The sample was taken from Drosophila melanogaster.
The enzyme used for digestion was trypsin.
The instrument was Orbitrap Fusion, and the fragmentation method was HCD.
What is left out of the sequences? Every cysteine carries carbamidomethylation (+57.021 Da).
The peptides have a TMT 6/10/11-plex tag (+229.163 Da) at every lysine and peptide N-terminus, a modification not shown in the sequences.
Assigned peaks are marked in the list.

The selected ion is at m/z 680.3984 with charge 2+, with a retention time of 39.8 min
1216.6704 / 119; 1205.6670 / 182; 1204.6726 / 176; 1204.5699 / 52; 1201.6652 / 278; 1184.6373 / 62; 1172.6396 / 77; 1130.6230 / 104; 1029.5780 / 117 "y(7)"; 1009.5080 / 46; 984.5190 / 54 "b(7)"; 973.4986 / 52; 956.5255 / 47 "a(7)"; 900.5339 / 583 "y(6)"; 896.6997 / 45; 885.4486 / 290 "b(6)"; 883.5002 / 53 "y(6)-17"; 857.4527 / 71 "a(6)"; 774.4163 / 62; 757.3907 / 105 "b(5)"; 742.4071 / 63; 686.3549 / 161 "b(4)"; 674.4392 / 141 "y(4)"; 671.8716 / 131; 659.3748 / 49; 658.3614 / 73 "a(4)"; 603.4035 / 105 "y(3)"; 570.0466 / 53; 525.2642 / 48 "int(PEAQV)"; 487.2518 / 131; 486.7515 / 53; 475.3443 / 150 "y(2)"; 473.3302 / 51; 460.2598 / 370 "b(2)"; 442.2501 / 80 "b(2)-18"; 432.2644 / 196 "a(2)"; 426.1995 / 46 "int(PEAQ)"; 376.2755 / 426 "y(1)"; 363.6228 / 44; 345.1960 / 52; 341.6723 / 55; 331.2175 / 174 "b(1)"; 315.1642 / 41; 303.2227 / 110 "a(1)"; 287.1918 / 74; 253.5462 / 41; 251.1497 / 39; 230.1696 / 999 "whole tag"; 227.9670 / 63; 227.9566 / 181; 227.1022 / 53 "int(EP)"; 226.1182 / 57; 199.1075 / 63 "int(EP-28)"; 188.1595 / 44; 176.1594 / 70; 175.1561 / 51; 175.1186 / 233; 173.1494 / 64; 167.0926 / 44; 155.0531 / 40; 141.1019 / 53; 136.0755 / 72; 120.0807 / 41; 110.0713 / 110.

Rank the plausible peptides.
TEPEAQVK, 99%

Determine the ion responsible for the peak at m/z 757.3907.
The signal at m/z 757.3907 corresponds to b(5), namely the first 5 residues (TEPEA), charge 1+.

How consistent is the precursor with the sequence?
Error in ppm: +0.8 (calculated m/z 680.3978).

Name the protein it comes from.
FI22814p1 (CG12288-RA, S5NID7), residues 106 to 113 (not unique: other genes encoding it, 1).